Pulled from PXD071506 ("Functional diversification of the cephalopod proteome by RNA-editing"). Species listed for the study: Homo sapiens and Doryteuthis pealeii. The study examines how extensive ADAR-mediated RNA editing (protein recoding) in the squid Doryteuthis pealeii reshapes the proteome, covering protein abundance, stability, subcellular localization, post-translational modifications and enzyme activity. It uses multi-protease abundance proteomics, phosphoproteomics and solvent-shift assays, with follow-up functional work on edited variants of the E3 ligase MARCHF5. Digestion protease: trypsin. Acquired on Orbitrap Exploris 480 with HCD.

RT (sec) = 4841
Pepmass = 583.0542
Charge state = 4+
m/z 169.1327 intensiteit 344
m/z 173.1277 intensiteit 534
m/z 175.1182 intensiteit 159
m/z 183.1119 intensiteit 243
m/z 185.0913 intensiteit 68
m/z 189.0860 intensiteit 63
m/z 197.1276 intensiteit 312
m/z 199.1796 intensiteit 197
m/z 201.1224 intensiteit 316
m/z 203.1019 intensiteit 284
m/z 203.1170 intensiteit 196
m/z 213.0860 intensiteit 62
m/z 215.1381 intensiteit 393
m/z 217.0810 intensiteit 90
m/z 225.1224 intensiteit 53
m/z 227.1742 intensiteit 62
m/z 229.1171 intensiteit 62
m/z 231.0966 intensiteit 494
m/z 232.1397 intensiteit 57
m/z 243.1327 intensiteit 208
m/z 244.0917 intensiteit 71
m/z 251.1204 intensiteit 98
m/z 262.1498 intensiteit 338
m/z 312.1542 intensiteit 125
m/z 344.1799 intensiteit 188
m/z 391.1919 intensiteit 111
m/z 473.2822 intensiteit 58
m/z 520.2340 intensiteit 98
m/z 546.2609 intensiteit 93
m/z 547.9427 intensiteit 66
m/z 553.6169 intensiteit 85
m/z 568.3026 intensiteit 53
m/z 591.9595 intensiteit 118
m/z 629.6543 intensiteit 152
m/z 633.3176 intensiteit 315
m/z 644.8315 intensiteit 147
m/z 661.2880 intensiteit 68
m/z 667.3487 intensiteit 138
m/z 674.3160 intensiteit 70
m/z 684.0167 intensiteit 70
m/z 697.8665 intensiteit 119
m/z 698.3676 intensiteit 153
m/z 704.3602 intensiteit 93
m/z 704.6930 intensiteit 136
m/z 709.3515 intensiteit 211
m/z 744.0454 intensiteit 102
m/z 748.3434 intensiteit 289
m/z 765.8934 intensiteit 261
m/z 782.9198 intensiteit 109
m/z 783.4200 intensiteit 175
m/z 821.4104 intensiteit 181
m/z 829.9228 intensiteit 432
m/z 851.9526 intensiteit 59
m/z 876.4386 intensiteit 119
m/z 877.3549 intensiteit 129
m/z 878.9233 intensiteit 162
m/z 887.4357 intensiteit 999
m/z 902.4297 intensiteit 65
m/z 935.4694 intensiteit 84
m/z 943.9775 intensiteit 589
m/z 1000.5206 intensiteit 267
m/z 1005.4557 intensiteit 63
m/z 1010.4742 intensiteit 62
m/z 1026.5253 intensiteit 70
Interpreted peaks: 175.1182 (y1 +R), 262.1498 (y2 +S), 391.1919 (y3 +E), 520.2340 (y4 +E), 633.3176 (y5 +L), 748.3434 (y6 +D), 876.4386 (y7 +K), 644.8315 (y10^2+ +RQQ), 709.3515 (y11^2+ +E), 765.8934 (y12^2+ +L), 829.9228 (y13^2+ +Q), 553.6169 (y13^3+), 887.4357 (y14^2+ +D), 591.9595 (y14^3+), 943.9775 (y15^2+ +I), 629.6543 (y15^3+), 1000.5206 (y16^2+ +L), 667.3487 (y16^3+), 744.0454 (y18^3+ +TE), 201.1224 (b2 +VT), 821.4104 (y13-NH3^2+), 878.9233 (y14-NH3^2+), 935.4694 (y15-NH3^2+), 183.1119 (b2-H2O), 312.1542 (b3-H2O), 782.9198 (b13-NH3^2+), 173.1277 (a2), 189.0860 (internal-ES-CO), 199.1796 (internal-LI-CO), 203.1019 (internal-TE-CO), 213.0860 (internal-TE-H2O), 215.1381 (internal-EL-CO), 217.0810 (internal-ES), 225.1224 (internal-EL-H2O), 227.1742 (internal-LI), 229.1171 (internal-ID), 231.0966 (internal-TE), 243.1327 (internal-EL), 244.0917 (internal-DQ), 344.1799 (internal-TEL), 783.4200 (b13-NH3^2+ 13C)
Proposed sequence: VTELIDQLERQQKDLEESR
Posterior probability: 0.99
Modifications: none | Formula: C97H165N29O37 | Calculated mass: 2328.1921 Da | Precursor error: -1.9 ppm | Intensity explained: 78% | Backbone bonds with an ion: 16 of 18